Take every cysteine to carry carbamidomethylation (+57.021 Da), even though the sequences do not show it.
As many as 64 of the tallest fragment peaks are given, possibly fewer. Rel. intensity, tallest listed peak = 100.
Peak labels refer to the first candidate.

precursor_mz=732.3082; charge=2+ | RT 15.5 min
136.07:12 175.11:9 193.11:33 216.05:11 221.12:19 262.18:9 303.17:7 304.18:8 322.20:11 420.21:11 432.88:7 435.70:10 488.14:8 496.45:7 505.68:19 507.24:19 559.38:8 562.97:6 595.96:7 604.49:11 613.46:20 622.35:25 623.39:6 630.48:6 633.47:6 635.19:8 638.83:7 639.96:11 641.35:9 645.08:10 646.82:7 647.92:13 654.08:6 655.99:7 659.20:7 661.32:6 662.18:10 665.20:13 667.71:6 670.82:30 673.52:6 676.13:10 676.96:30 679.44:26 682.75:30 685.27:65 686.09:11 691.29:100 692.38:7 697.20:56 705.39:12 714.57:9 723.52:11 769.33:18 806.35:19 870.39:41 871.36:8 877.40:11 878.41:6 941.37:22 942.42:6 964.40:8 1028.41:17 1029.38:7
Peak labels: 175.11: y1, 262.18: y2, 420.21: y4, 507.24: y5, 622.35: y6, 769.33: y7, 870.39: y8, 435.70: y8 2+, 941.37: y9, 1028.41: y10, 221.12: b2, 322.20: b3, 304.18: b3-H2O, 193.11: a2, 723.52: p-H2O 2+, 136.07: imm Y, 623.39: y6 isotope, 871.36: y8 isotope, 942.42: y9 isotope, 1029.38: y10 isotope
Putative peptide: GYTNSATM[Oxidation]DSSASR
How sure: 99%
Modifications: oxidation on M8
Observed mass: 1462.602 Da
Residues whose order the peaks leave open: G1-Y2, S11-A12

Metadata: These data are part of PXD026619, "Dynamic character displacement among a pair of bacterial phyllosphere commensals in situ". The study covers Rhizobium sp. Leaf68 and Sphingomonas sp. Leaf257. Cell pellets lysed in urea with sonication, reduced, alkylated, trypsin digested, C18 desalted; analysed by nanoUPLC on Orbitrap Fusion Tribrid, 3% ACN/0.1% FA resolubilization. The peptides come from proteins digested with trypsin. MS2 spectra: HCD, acquired on Orbitrap Fusion. Fragments were measured at unit resolution, so match them within 0.5 m/z.